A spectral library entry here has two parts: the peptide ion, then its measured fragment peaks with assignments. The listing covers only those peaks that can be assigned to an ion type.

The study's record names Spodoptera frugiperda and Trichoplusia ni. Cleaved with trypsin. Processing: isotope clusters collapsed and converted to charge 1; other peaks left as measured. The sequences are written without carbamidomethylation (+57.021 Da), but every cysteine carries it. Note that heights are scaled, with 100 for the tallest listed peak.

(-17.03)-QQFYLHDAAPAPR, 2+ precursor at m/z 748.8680
{120.0810, 12} imm(F)
{136.0758, 10} imm(Y)
{175.1188, 3} y1
{240.0982, 13} b2
{251.1510, 2} int LH
{253.0929, 5} int HD
{255.1458, 9} y2-NH3
{272.1723, 5} y2
{283.1451, 6} int FY-CO
{311.1387, 2} int FY
{343.2113, 2} y3
{359.1725, 6} a3
{387.1664, 51} b3
{395.1691, 3} int HDAA
{423.2341, 2} y4-NH3
{440.2617, 22} y4
{474.2580, 2} y9 2+
{511.3004, 12} y5
{522.2364, 8} a4
{550.2288, 14} b4
{582.3355, 37} y6
{629.3152, 2} y11 2+
{697.3637, 51} y7
{772.3831, 6} a6
{800.3763, 8} b6
{834.4221, 100} y8
{915.3973, 19} b7
{947.5036, 36} y9
{986.4409, 10} b8
{1057.4760, 12} b9
{1110.5571, 9} y10
ID confidence: 99%

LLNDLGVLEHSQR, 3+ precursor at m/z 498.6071
{175.1194, 4} y1
{199.1807, 46} a2
{201.1236, 3} int DL-CO
{202.0826, 4} int ND-CO
{227.1757, 13} b2
{228.1351, 2} int LN
{229.1180, 2} int DL
{230.0775, 18} int ND
{270.1817, 3} int LGV
{286.1393, 4} int DLG
{303.1776, 2} y2
{341.2199, 1} b3
{343.1616, 19} int LND
{390.2104, 12} y3
{400.1827, 12} int NDLG
{456.2458, 3} b4
{510.2394, 1} y4-NH3
{527.2691, 29} y4
{625.3201, 3} y11-H2O 2+
{638.3014, 3} y5-H2O
{656.3116, 34} y5
{751.3842, 2} y6-H2O
{752.3745, 3} y6-NH3
{769.3965, 79} y6
{868.4644, 21} y7
{907.4745, 1} y8-H2O
{925.4863, 100} y8
{1020.5650, 2} y9-H2O
{1038.5712, 41} y9
{1135.5839, 3} y10-H2O
{1153.5973, 25} y10
{1250.6158, 14} y11-NH3
{1267.6405, 57} y11
{1363.7004, 6} y12-NH3
{1380.7253, 21} y12
ID confidence: 99%